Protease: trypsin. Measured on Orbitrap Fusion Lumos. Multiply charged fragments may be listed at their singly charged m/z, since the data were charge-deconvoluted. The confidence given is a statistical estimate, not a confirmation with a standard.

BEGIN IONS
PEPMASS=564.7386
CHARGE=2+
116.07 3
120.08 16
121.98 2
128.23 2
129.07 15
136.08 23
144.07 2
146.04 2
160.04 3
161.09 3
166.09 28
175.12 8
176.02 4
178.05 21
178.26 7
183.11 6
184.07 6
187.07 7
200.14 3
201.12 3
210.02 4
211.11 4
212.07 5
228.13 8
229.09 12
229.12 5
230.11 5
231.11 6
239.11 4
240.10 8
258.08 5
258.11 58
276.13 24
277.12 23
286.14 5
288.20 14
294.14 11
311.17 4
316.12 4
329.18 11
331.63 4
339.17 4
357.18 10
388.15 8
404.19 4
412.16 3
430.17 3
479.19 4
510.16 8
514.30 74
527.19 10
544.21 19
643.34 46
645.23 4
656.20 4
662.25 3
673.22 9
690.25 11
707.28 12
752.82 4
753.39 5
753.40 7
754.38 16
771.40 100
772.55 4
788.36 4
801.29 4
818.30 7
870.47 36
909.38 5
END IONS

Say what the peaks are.
y1 +F = 166.09, y2 +Q = 294.14, b2 +NN = 229.09, b3 +S = 316.12, b4 +N = 430.17, b5 +N = 544.21, b6 +Y = 707.28, y2-H2O = 276.13, y2-NH3 = 277.12, y3-H2O = 404.19, b2-NH3 = 212.07, b4-H2O = 412.16, b5-NH3 = 527.19, b6-NH3 = 690.25, b7-NH3 = 818.30, int SNNY = 479.19, imm(F) = 120.08, imm(Y) = 136.08

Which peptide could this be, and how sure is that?
NNSNNYQQF - 99%

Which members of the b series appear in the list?
b2, b3, b4, b5 and b6.